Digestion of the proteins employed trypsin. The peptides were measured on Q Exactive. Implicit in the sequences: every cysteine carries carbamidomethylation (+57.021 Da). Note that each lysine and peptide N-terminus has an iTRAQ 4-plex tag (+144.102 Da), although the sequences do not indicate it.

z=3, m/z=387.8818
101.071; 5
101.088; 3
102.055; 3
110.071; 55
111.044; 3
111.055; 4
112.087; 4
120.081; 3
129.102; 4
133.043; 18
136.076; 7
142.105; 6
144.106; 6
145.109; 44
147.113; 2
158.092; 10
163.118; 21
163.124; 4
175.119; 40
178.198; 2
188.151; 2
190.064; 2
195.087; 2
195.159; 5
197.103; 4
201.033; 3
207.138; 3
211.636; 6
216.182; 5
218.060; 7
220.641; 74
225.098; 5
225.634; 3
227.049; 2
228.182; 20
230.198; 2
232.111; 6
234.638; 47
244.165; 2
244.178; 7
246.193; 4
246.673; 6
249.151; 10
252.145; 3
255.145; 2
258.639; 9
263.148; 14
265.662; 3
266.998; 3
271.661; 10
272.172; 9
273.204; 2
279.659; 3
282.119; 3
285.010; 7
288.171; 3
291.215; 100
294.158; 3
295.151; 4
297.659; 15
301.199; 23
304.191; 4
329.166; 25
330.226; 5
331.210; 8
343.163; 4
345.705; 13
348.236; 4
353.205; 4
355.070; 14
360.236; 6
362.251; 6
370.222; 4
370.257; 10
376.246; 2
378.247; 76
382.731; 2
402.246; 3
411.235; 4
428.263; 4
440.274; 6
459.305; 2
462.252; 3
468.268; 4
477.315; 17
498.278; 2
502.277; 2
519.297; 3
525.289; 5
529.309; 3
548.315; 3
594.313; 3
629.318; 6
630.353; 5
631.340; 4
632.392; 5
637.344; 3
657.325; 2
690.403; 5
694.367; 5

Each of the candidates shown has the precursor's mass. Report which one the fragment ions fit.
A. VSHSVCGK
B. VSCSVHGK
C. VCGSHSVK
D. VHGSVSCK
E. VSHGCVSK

E = VSHGCVSK.

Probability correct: 0.99
Peak assignments: 291.215 -> y1; 378.247 -> y2; 110.071 -> imm(H); 234.638 -> b3^2+; 145.109 -> whole tag; 133.043 -> imm(C(cam)); 477.315 -> y3; 263.148 -> b4^2+; 331.210 -> b2; 244.178 -> b1; 440.274 -> a3; 360.236 -> y2-18; 694.367 -> y5; 525.289 -> b4; 216.182 -> a1; 343.163 -> b5^2+; 468.268 -> b3; 637.344 -> y4; 282.119 -> int(SHG); 225.634 -> b3-18^2+; 459.305 -> y3-18; 273.204 -> y1-18